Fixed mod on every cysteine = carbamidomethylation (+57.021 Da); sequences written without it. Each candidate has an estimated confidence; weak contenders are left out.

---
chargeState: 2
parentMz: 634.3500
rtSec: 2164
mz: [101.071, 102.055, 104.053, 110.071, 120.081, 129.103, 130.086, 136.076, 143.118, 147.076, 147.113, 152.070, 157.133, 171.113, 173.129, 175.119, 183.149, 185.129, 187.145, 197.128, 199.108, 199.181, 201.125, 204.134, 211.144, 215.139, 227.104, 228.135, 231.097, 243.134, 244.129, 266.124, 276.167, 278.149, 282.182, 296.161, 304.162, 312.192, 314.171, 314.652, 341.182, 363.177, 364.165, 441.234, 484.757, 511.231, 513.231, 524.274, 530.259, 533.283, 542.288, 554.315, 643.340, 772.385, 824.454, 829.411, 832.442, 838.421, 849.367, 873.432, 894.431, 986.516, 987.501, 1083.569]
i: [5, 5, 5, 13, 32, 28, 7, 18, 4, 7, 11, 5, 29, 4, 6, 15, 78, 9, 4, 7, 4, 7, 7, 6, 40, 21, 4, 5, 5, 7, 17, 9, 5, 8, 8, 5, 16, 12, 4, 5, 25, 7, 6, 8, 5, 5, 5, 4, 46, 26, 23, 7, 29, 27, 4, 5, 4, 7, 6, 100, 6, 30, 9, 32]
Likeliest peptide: ALPLTELPEER (99%)
Elemental formula: C56H94N14O19
Calculated monoisotopic mass: 1266.6820 Da
Mass error: +2.7 ppm
Backbone bonds with an ion: 8 of 10
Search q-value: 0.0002
Protein: Phenylalanine--tRNA ligase beta subunit (pheT, B0MJ29)
Location: 600-610
Taxon: Anaerostipes caccae
Precursor neutral mass: 1266.685 Da
Explained peaks: 102.055 = imm. E; 157.133 = a2; 175.119 = y1; 183.149 = int(LP-CO); 185.129 = b2; 187.145 = int(LT-CO); 197.128 = int(LT-H2O); 199.108 = int(PE-CO); 211.144 = int(LP); 215.139 = int(LT); 227.104 = int(PE); 231.097 = int(TE); 243.134 = int(EL); 282.182 = b3; 304.162 = y2; 312.192 = int(PLT); 441.234 = int(PLTE); 484.757 = y8-H2O++; 513.231 = y4-NH3; 530.259 = y4; 533.283 = y9-H2O++; 542.288 = y9++; 643.340 = y5; 772.385 = y6; 873.432 = y7; 986.516 = y8; 1083.569 = y9

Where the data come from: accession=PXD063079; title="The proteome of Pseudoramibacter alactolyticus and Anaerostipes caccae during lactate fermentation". The study's record names Anaerostipes caccae and Pseudoramibacter alactolyticus. Experimental condition: material: cells; time: mid-exponential phase. Digestion of the proteins employed trypsin. Instrument = Q Exactive; fragmentation = HCD.